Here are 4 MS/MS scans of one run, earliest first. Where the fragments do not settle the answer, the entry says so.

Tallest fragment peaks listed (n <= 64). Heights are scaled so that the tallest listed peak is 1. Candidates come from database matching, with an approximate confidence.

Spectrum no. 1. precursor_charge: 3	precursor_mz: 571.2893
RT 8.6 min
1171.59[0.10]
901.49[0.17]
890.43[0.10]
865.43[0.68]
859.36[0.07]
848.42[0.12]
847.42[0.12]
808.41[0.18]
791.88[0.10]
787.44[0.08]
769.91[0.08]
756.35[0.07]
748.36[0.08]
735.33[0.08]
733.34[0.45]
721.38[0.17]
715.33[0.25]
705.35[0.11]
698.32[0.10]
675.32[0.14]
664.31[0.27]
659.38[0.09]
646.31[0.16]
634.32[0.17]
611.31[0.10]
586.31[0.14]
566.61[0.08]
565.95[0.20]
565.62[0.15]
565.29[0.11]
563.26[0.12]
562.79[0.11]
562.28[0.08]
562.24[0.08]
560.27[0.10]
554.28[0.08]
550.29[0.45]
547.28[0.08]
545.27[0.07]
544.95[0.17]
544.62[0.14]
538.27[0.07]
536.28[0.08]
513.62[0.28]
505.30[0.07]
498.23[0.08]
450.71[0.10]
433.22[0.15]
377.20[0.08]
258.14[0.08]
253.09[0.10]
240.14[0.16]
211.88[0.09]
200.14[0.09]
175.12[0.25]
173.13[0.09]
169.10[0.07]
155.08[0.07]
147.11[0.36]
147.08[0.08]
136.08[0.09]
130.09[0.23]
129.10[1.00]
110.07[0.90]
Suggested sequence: KAESTESIGSSEKTEK isolated at M+1 - high, 99%
Matched intensity: 40%
Precursor neutral mass: 1710.846 Da (M+1 peak)
Assigned peaks: 129.10 = y1-18 | 130.09 = y1-17 | 147.11 = y1 | 200.14 = b2 | 258.14 = y2-18 | 377.20 = y3 | 433.22 = y8^2 | 505.30 = y4 | 646.31 = b6 | 715.33 = b7-18 | 721.38 = y6 | 733.34 = b7 | 791.88 = y15^2 | 808.41 = y7 | 847.42 = y8-18 | 848.42 = y8-18 M+1 | 865.43 = y8

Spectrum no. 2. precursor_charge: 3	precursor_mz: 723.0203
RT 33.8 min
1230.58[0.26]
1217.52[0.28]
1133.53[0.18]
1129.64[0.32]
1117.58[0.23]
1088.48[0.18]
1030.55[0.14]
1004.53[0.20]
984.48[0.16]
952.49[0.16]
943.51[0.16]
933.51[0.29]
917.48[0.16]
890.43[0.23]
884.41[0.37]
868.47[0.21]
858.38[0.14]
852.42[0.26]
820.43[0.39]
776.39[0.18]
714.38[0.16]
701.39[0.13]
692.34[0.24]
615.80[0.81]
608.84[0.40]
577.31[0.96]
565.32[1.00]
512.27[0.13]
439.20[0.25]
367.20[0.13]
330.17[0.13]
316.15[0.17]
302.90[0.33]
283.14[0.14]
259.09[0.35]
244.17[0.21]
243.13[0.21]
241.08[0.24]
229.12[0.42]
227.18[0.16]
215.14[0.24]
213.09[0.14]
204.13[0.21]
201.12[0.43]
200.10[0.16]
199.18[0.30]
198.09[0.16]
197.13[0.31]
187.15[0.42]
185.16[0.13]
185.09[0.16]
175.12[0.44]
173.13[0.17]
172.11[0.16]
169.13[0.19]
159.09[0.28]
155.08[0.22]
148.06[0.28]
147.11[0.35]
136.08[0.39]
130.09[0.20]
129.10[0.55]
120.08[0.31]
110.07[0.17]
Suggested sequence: not identified
Precursor neutral mass: 2166.039 Da

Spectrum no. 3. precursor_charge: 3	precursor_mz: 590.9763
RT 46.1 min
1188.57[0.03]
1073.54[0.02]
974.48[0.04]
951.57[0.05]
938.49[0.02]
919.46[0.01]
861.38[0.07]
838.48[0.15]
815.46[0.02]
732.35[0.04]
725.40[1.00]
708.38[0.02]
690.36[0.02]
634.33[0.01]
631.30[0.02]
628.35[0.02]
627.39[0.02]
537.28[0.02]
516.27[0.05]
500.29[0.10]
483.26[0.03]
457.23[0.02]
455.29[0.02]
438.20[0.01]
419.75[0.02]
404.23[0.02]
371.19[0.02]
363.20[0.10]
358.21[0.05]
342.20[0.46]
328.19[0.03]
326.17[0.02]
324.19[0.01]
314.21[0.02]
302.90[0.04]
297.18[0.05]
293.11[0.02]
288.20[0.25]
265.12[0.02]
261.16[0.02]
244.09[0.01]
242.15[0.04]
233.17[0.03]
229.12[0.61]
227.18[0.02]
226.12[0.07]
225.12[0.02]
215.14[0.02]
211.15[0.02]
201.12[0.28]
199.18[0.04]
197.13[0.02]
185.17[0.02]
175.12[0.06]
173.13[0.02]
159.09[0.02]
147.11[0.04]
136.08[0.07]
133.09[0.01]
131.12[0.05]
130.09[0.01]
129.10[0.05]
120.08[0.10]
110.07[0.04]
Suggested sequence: LQEVIDVLETDGHFR - fairly high, 90%
Error: +6.9 ppm
Matched intensity: 12%
Precursor neutral mass: 1769.907 Da
Specificity: one end was not made by the enzyme
Assigned peaks: 110.07 = imm. H | 120.08 = imm. F | 175.12 = y1 | 225.12 = b2-17 | 242.15 = b2 | 371.19 = b3 | 516.27 = y4 | 537.28 = y9^2 | 631.30 = y5 | 732.35 = y6 | 861.38 = y7 | 974.48 = y8 | 1073.54 = y9 | 1188.57 = y10

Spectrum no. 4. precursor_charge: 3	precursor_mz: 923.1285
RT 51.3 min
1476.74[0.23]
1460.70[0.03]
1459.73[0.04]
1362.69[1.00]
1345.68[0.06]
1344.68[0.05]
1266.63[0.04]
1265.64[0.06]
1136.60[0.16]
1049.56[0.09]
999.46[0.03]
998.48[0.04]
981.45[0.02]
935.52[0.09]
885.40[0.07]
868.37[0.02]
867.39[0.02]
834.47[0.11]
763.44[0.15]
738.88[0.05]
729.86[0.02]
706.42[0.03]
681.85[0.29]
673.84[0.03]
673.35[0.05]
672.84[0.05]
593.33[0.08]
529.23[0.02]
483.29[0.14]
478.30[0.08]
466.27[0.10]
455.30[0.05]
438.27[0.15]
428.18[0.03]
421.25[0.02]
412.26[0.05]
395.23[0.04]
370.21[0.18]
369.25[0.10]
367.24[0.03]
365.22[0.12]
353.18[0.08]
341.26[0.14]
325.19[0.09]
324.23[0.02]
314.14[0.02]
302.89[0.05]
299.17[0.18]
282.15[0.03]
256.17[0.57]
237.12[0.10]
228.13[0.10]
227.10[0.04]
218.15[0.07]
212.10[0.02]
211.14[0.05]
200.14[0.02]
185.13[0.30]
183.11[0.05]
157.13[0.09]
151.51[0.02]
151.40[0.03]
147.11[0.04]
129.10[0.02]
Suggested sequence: unknown
Precursor neutral mass: 2766.364 Da

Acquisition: The sample under study is from Homo sapiens. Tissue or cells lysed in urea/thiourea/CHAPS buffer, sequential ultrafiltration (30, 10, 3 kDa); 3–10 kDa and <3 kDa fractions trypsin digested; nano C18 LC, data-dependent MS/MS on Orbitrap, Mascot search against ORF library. Digestion protease: trypsin. Note that the data were acquired on Orbitrap Fusion Lumos with HCD fragmentation.